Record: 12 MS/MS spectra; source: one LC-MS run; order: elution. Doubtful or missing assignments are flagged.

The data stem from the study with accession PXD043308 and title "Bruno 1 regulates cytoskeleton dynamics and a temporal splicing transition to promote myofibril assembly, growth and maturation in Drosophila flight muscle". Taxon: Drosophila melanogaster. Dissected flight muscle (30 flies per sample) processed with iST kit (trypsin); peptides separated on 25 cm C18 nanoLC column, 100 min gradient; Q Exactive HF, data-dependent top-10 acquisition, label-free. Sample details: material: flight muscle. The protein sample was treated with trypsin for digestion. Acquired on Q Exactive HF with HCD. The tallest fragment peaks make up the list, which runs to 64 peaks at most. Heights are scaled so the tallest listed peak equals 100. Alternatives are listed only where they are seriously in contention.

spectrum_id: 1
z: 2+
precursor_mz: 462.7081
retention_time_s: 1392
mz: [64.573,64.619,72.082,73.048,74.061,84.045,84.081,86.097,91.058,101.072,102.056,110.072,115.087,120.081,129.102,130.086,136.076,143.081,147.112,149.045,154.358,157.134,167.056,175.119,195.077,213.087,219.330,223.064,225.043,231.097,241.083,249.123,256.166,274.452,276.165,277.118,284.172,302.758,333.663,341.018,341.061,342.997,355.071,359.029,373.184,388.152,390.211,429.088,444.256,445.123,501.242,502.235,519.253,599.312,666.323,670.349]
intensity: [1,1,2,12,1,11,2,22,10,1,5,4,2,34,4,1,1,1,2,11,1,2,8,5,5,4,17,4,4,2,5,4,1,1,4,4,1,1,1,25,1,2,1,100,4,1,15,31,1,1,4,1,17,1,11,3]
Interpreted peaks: 175.119 (y1) | 276.165 (y2) | 390.211 (y3) | 519.253 (y4) | 666.323 (y5) | 333.663 (y5²⁺) | 373.184 (y3-NH3) | 501.242 (y4-H2O) | 241.083 (b2-H2O) | 388.152 (b3-H2O) | 102.056 (a1) | 231.097 (a2) | 74.061 (T immonium) | 84.045 (E-H2O immonium) | 120.081 (F immonium)
Peptide candidates:
1. EEFENTR - confident, 99%
Modified residues: none
Monoisotopic mass: 923.3985 Da
Mass error: +3.4 ppm
Backbone bonds with an ion: 5 of 6
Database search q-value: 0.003
Residues whose order the peaks leave open: none

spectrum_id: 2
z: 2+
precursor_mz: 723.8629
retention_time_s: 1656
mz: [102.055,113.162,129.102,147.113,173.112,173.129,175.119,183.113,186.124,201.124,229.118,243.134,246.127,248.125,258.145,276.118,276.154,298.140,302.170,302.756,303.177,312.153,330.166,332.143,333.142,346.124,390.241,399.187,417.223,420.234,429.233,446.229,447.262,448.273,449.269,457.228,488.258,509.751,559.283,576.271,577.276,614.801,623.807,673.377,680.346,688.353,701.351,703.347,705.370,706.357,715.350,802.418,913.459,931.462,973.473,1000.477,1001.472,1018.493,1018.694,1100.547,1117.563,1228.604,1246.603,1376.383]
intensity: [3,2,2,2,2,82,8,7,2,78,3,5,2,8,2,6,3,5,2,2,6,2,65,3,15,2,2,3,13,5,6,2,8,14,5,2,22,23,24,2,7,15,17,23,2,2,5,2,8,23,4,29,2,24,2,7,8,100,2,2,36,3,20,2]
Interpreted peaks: 175.119 (y1) | 303.177 (y2) | 417.223 (y3) | 488.258 (y4) | 673.377 (y5) | 802.418 (y6) | 931.462 (y7) | 1018.493 (y8) | 509.751 (y8²⁺) | 1117.563 (y9) | 559.283 (y9²⁺) | 1246.603 (y10) | 623.807 (y10²⁺) | 680.346 (y11²⁺) | 201.124 (b2) | 330.166 (b3) | 429.233 (b4) | 913.459 (y7-H2O) | 457.228 (y7-H2O²⁺) | 1000.477 (y8-H2O) | 1001.472 (y8-NH3) | 1228.604 (y10-H2O) | 614.801 (y10-H2O²⁺) | 183.113 (b2-H2O) | 312.153 (b3-H2O) | 173.129 (a2) | 302.170 (a3) | 715.350 (prec-NH3²⁺) | 229.118 (internal EV) | 243.134 (internal LE) | 346.124 (internal SEE) | 102.055 (E immonium)
Peptide candidates:
1. SLEVSEEK(+57.02)ANQR - leaning, 75%

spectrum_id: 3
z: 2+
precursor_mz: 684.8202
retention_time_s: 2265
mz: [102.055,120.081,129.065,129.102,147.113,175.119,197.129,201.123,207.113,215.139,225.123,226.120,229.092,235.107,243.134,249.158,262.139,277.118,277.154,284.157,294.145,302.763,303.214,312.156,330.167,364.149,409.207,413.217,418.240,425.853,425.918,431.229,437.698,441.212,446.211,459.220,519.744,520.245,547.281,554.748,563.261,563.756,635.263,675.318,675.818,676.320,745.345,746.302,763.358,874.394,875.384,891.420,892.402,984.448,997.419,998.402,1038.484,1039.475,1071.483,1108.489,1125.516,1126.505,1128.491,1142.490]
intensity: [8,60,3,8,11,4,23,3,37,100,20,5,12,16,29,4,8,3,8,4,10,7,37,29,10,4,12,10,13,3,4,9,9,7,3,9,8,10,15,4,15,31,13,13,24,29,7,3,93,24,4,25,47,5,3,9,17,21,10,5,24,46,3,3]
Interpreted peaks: 147.113 (y1) | 303.214 (y2) | 418.240 (y3) | 547.281 (y4) | 676.320 (y5) | 763.358 (y6) | 891.420 (y7) | 446.211 (y7²⁺) | 1038.484 (y8) | 519.744 (y8²⁺) | 1125.516 (y9) | 563.261 (y9²⁺) | 243.134 (b2) | 330.167 (b3) | 129.102 (y1-H2O) | 745.345 (y6-H2O) | 874.394 (y7-NH3) | 437.698 (y7-NH3²⁺) | 1108.489 (y9-NH3) | 554.748 (y9-NH3²⁺) | 225.123 (b2-H2O) | 312.156 (b3-H2O) | 459.220 (b4-H2O) | 102.055 (a1) | 215.139 (a2) | 675.318 (prec-H2O²⁺) | 675.818 (prec-NH3²⁺) | 201.123 (internal LS) | 207.113 (internal SF-CO) | 235.107 (internal SF) | 120.081 (F immonium) | 520.245 (y8²⁺+i)
Peptide candidates:
1. ELSFQSEEDRK via the M+1 peak - tentative, 55%
2. ELSFQ(+0.98)SEEDRK - doubtful, 35%

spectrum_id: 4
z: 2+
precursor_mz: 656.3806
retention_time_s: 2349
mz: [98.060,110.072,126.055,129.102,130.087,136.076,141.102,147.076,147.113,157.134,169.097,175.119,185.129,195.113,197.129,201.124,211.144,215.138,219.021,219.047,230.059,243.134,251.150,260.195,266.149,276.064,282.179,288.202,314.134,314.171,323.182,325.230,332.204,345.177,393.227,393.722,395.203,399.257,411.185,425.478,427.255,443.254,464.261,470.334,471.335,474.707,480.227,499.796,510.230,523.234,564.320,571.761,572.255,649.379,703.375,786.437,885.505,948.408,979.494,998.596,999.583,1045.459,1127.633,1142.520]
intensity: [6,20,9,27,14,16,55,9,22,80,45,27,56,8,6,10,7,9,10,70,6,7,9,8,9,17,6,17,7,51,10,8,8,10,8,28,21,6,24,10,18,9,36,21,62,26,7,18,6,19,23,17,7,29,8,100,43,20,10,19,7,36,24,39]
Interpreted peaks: 175.119 (y1) | 393.227 (y3) | 464.261 (y4) | 649.379 (y5) | 786.437 (y6) | 393.722 (y6²⁺) | 885.505 (y7) | 443.254 (y7²⁺) | 998.596 (y8) | 499.796 (y8²⁺) | 1127.633 (y9) | 564.320 (y9²⁺) | 185.129 (b2) | 314.171 (b3) | 427.255 (b4) | 157.134 (a2) | 399.257 (a4) | 215.138 (internal IE-CO) | 243.134 (internal IE) | 323.182 (internal HK(+57.02)) | 110.072 (H immonium)
Peptide candidates:
1. AIELVHK(+57.02)AAFR - leaning, 75%

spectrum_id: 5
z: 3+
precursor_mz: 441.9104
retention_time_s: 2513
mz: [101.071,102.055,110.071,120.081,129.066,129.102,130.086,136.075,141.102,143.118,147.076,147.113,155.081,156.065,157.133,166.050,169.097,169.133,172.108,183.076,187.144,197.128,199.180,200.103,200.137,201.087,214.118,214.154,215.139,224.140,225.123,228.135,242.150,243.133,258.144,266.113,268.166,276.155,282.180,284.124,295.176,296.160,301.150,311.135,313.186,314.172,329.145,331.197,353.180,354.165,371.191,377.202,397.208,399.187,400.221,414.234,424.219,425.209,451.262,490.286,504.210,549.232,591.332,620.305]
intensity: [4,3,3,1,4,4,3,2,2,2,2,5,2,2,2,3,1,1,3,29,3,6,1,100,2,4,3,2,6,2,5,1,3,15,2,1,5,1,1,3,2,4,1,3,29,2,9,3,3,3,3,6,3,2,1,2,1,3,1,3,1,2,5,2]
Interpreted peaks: 147.113 (y1) | 276.155 (y2) | 377.202 (y3) | 490.286 (y4) | 591.332 (y5) | 400.221 (b3) | 620.305 (b5) | 129.102 (y1-H2O) | 130.086 (y1-NH3) | 258.144 (y2-H2O) | 268.166 (b2-NH3) | 102.055 (E immonium) | 136.075 (Y immonium)
Peptide candidates:
1. VK(+57.02)DYGLTLTEK - doubtful, 30%
2. (+57.02)-VKDYGLTLTEK - doubtful, 5%

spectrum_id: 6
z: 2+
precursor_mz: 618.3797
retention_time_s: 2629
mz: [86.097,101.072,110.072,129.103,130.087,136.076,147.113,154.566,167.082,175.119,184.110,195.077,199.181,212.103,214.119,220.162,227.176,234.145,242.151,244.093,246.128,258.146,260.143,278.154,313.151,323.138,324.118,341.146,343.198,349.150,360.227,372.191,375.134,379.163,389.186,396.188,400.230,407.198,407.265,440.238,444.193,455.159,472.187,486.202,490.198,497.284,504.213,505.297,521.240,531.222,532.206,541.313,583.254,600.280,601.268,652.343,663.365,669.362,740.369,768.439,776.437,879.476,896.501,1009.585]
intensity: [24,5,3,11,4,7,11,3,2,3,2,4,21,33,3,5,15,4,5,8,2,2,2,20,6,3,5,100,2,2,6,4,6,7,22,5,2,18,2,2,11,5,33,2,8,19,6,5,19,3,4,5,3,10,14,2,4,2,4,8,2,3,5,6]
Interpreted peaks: 147.113 (y1) | 234.145 (y2) | 541.313 (y4) | 669.362 (y5) | 768.439 (y6) | 896.501 (y7) | 1009.585 (y8) | 505.297 (y8²⁺) | 227.176 (b2) | 129.103 (y1-H2O) | 130.087 (y1-NH3) | 652.343 (y5-NH3) | 879.476 (y7-NH3) | 440.238 (y7-NH3²⁺) | 199.181 (a2) | 86.097 (L/I immonium) | 101.072 (Q immonium) | 110.072 (H immonium)
Peptide candidates:
1. LLLQVQH(+57.02)ISK - leaning, 75%

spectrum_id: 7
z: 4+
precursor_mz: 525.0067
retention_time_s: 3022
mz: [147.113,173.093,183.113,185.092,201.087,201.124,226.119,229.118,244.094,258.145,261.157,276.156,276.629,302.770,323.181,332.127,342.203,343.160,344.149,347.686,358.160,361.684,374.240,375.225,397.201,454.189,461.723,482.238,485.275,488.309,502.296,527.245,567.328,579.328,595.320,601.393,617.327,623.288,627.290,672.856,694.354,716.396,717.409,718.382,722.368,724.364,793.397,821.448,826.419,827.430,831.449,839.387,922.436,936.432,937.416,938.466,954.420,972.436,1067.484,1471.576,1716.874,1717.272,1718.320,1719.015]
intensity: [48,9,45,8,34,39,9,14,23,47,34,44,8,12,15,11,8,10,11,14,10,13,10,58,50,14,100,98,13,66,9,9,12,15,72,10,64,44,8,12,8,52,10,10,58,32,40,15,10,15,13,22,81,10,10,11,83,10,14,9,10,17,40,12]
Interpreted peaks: 147.113 (y1) | 261.157 (y2) | 374.240 (y3) | 502.296 (y4) | 617.327 (y5) | 716.396 (y6) | 323.181 (b2) | 276.629 (b4²⁺) | 623.288 (b5) | 722.368 (b6) | 361.684 (b6²⁺) | 793.397 (b7) | 397.201 (b7²⁺) | 922.436 (b8) | 461.723 (b8²⁺) | 527.245 (b9²⁺) | 627.290 (b11²⁺) | 485.275 (y4-NH3) | 827.430 (y7-NH3) | 332.127 (internal AEM) | 343.160 (internal QVD)
Peptide candidates:
1. K(+57.02)HNDAVAEMAEQVDQLNK - tentative, 40%
2. KH(+57.02)NDAVAEMAEQVDQLNK - doubtful, 20%
3. (+57.02)-KHNDAVAEMAEQVDQLNK - doubtful, 15%

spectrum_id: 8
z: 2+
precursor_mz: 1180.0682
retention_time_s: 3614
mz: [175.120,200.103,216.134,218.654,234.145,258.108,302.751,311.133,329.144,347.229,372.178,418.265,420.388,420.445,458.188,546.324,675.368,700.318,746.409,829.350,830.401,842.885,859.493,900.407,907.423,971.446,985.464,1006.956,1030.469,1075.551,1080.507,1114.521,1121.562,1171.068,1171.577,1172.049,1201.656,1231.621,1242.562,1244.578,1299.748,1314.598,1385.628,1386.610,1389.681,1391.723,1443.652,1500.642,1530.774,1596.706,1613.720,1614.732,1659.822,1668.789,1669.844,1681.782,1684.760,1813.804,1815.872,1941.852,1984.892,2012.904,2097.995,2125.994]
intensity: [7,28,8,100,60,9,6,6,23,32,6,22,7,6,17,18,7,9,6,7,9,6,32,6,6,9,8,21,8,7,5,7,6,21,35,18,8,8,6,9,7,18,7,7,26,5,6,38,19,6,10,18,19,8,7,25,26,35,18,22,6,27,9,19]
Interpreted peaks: 234.145 (y2) | 347.229 (y3) | 418.265 (y4) | 546.324 (y5) | 675.368 (y6) | 746.409 (y7) | 859.493 (y8) | 1201.656 (y11) | 1530.774 (y14) | 1659.822 (y15) | 830.401 (y15²⁺) | 1080.507 (y19²⁺) | 200.103 (b2) | 329.144 (b3) | 458.188 (b4) | 700.318 (b6) | 829.350 (b7) | 900.407 (b8) | 1314.598 (b11) | 1385.628 (b12) | 1500.642 (b13) | 1613.720 (b14) | 1684.760 (b15) | 842.885 (b15²⁺) | 1813.804 (b16) | 907.423 (b16²⁺) | 1941.852 (b17) | 971.446 (b17²⁺) | 2012.904 (b18) | 1006.956 (b18²⁺) | 2125.994 (b19) | 216.134 (y2-H2O) | 311.133 (b3-H2O) | 1596.706 (b14-NH3) | 2097.995 (a19) | 1171.068 (prec-H2O²⁺) | 258.108 (internal QQ(+0.98)) | 372.178 (internal Q(+0.98)EL) | 1171.577 (prec-H2O²⁺+i) | 1614.732 (b14+i)
Peptide candidates:
1. AQQ(+0.98)ELEEAEERADLAEQAISK - confident, 98%
Modified residues: deamidation on Q3
Monoisotopic mass: 2358.1187 Da
Mass error: +1.3 ppm
Backbone bonds with an ion: 16 of 20
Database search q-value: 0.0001
Residues whose order the peaks leave open: A1-Q2, L5-E6, S20-K21

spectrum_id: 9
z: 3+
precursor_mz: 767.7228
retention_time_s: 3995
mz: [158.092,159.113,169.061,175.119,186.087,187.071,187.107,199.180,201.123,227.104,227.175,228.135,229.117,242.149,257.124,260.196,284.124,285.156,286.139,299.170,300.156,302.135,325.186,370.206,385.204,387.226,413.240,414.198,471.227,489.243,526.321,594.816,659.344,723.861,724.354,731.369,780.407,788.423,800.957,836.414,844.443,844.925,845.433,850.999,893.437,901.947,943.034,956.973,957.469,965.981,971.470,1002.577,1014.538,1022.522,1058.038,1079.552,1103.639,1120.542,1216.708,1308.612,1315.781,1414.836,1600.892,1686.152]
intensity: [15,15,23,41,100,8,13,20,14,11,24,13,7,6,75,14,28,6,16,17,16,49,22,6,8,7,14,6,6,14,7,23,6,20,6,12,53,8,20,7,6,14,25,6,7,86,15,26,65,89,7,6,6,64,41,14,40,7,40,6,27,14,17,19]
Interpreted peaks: 175.119 (y1) | 489.243 (y4) | 731.369 (y6) | 844.443 (y7) | 594.816 (y10²⁺) | 659.344 (y11²⁺) | 723.861 (y12²⁺) | 780.407 (y13²⁺) | 844.925 (y14²⁺) | 901.947 (y15²⁺) | 965.981 (y16²⁺) | 1022.522 (y17²⁺) | 1058.038 (y18²⁺) | 186.087 (b2) | 257.124 (b3) | 370.206 (b4) | 471.227 (y4-H2O) | 893.437 (y15-NH3²⁺) | 956.973 (y16-H2O²⁺) | 957.469 (y16-NH3²⁺) | 169.061 (b2-NH3) | 836.414 (b8-H2O) | 158.092 (a2) | 187.071 (internal AD) | 199.180 (internal LL-CO) | 227.175 (internal LL) | 242.149 (internal LQ) | 299.170 (internal NAL) | 845.433 (y14²⁺+i)
Peptide candidates:
1. ANALQNELEESRTLLEQADR via the M+1 peak - confident, 99%
Modified residues: none
Monoisotopic mass: 2299.1404 Da
Backbone bonds with an ion: 13 of 19
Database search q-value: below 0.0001
Residues whose order the peaks leave open: A1-N2, S11-T13, L15-E16, Q17-D19

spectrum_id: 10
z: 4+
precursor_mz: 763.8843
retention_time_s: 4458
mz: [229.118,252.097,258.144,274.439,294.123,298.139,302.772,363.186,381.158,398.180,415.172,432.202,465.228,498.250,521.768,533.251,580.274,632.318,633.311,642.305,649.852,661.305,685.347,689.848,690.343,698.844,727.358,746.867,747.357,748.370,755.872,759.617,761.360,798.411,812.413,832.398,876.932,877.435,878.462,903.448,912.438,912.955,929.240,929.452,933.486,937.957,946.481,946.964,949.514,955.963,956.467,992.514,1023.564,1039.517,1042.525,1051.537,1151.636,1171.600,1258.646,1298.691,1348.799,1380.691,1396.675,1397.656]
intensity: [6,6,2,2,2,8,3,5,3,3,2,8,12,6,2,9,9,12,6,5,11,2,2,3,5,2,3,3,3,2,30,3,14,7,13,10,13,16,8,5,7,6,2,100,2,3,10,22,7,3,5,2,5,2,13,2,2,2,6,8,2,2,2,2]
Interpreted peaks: nothing assigned
Peptide candidates: no confident match

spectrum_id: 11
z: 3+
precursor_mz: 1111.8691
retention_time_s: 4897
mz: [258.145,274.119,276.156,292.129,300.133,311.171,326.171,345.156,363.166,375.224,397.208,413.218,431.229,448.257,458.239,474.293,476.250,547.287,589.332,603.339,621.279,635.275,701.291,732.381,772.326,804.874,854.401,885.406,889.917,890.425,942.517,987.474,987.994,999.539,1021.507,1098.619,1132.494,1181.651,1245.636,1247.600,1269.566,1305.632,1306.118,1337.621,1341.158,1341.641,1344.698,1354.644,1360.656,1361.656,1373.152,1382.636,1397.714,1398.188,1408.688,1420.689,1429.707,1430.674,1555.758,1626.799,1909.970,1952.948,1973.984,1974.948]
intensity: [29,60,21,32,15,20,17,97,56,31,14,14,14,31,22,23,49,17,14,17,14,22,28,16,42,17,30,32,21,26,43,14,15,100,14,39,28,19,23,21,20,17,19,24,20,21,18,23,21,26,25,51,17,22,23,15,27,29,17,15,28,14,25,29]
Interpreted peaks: 276.156 (y2) | 375.224 (y3) | 474.293 (y4) | 603.339 (y5) | 732.381 (y6) | 942.517 (y8) | 999.539 (y9) | 1098.619 (y10) | 1245.636 (y11) | 1408.688 (y12) | 1555.758 (y13) | 1626.799 (y14) | 1337.621 (y23²⁺) | 1373.152 (y24²⁺) | 1429.707 (y25²⁺) | 292.129 (b3) | 363.166 (b4) | 476.250 (b5) | 589.332 (b6) | 854.401 (b9) | 1132.494 (b11) | 1269.566 (b12) | 635.275 (b12²⁺) | 1382.636 (b13) | 804.874 (b15²⁺) | 889.917 (b17²⁺) | 1430.674 (b26²⁺) | 258.145 (y2-H2O) | 1344.698 (y12-CH4SO) | 1305.632 (y23-CH4SO²⁺) | 1420.689 (y25-H2O²⁺) | 274.119 (b3-H2O) | 345.156 (b4-H2O) | 458.239 (b5-H2O) | 448.257 (a5) | 1354.644 (a13) | 326.171 (internal PEV) | 397.208 (internal PEVA) | 890.425 (b17²⁺+i)
Peptide candidates:
1. GFSAILAGDYDHLPEVAFYM(+15.99)VGPIEEVVEK, carrying a sodium ion in place of a proton (+21.982 Da) at an undetermined site - fairly confident, 90%

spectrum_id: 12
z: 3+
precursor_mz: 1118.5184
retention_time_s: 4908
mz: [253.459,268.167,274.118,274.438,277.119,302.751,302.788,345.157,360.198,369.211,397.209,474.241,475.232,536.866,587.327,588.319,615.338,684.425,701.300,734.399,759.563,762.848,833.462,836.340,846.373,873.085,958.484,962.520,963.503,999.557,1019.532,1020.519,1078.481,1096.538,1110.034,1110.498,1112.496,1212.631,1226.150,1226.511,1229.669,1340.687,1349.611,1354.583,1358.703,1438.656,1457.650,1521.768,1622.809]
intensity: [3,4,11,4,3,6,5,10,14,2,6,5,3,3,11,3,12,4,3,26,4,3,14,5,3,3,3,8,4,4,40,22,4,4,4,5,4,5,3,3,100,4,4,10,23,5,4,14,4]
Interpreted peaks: 360.198 (y3) | 474.241 (y4) | 587.327 (y5) | 734.399 (y6) | 833.462 (y7) | 962.520 (y8) | 1019.532 (y9) | 1229.669 (y11) | 615.338 (y11²⁺) | 1358.703 (y12) | 1521.768 (y13) | 1622.809 (y14) | 836.340 (b8) | 1078.481 (b10) | 1354.583 (b12) | 1212.631 (y11-NH3) | 1340.687 (y12-H2O) | 1112.496 (prec-NH3³⁺) | 268.167 (internal PIG) | 277.119 (internal EF) | 397.209 (internal EPIG)
Peptide candidates:
1. VEGNDSSFLEFEMTGSTYEPIGEVFLNGQR via the M+1 peak - fairly confident, 90%
Modified residues: none
Monoisotopic mass: 3351.5242 Da
Backbone bonds with an ion: 14 of 29
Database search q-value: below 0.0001
Residues whose order the peaks leave open: V1-F8, L9-E10, F11-E12, M13-S16, P20-I21, G28-R30